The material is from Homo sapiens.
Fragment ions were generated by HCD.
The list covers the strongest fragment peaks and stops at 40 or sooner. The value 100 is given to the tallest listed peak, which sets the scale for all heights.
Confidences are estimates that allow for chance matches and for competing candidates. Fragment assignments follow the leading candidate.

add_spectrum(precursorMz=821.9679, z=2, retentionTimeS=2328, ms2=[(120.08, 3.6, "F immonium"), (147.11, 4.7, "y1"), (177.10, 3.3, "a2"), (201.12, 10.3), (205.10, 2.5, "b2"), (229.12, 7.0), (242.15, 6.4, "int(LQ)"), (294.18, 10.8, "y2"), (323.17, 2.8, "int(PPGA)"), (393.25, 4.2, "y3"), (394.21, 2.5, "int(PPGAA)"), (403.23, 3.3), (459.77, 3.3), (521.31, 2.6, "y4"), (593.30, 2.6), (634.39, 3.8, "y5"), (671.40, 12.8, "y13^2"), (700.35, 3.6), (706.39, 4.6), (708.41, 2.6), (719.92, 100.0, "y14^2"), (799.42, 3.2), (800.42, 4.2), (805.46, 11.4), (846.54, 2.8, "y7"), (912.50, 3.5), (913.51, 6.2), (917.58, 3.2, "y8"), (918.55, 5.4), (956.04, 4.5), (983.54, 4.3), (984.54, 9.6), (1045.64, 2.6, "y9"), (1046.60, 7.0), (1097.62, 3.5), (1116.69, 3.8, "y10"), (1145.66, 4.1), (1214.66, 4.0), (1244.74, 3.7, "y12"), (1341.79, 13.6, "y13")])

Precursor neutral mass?
1641.921 Da. Working: subtract the proton mass 1.00728 from the m/z, then multiply by 2.

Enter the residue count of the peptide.
16 amino acid residues.

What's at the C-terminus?
Lysine (K)

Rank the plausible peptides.
GFPPGAAQALVLQVFK, secure, 99%